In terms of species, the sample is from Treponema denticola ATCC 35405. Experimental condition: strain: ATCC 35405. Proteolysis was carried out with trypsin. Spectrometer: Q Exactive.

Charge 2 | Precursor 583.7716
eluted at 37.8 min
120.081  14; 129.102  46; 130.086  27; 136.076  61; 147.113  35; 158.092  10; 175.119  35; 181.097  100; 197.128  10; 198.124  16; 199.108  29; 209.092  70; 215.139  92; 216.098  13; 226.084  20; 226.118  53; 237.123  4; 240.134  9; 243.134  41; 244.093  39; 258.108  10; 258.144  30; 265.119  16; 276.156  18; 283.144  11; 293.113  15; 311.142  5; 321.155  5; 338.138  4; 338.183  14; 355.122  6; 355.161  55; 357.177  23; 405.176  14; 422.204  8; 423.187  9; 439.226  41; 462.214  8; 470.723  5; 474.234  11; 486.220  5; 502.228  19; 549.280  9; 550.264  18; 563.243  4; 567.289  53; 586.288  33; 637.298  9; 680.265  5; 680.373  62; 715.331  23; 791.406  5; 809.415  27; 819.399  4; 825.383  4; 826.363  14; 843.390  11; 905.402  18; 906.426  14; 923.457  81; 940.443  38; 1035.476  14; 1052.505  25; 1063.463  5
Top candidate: EPPQEFYEK (0.99)
Modifications: none
Elemental formula: C54H75N11O18
Calculated monoisotopic mass: 1165.5292 Da
Precursor mass error: -0.4 ppm
Matched intensity: 36%
Bond coverage: 6 of 8
Protein: Malate dehydrogenase (TDE_2446, Q73JN6)
Residues: 469-477
Organism: Treponema denticola
Residues the ladder does not order: E1-P2, F6-Y7
What each peak is: Imm-F (120.081), y1-H2O+ (129.102), y1-NH3+ (130.086), Imm-Y (136.076), y1+ (147.113), a2+ (199.108), b2-H2O+ (209.092), y2-H2O+ (258.144), y2+ (276.156), int. PQE (355.161), int. QEF (405.176), y7-NH3++ (462.214), y7++ (470.723), int. PQEF (502.228), b5-H2O+ (563.243), y4+ (586.288), y5+ (715.331), y6-H2O+ (825.383), y6-NH3+ (826.363), y6+ (843.390), y7+ (940.443)